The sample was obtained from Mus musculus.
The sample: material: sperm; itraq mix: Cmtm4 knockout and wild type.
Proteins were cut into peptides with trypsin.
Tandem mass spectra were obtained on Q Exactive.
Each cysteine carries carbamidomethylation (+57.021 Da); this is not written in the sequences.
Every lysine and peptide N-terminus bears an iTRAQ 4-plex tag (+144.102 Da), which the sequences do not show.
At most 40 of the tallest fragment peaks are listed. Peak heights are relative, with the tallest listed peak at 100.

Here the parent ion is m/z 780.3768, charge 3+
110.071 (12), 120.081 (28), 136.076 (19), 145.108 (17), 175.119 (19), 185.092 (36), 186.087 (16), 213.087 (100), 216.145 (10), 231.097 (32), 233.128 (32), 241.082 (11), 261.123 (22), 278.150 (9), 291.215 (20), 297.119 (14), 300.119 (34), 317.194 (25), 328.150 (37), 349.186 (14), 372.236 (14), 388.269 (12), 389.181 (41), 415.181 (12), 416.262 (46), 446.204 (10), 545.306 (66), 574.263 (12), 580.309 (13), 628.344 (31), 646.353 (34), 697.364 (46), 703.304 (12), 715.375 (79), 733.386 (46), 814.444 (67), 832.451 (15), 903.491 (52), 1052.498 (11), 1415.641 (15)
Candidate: ATVETSVAPYQGQEATFSPDP (near certain)
Mods: only the fixed ones | Error: -0.0 ppm | Bond coverage: 11 of 20 | From protein: RIKEN cDNA 1700012A03 gene (1700012A03Rik, Q9DAF1)
Assigned peaks: [(213.087, "y(2)-H2O"), (715.375, "b(6)-H2O"), (814.444, "b(7)-H2O"), (545.306, "b(4)"), (903.491, "b(8)"), (733.386, "b(6)"), (416.262, "b(3)"), (389.181, "int PYQ"), (328.150, "y(3)"), (185.092, "int SP"), (300.119, "int SPD"), (646.353, "b(5)"), (233.128, "int PY-CO"), (231.097, "y(2)"), (628.344, "b(5)-H2O"), (120.081, "immonium F"), (317.194, "b(2)"), (261.123, "int PY"), (136.076, "immonium Y"), (145.108, "intact tag"), (186.087, "int QG"), (832.451, "b(7)"), (574.263, "int PYQGQ"), (703.304, "int PYQGQE"), (415.181, "y(4)"), (388.269, "a(3)"), (216.145, "b(1)"), (446.204, "int PYQG")]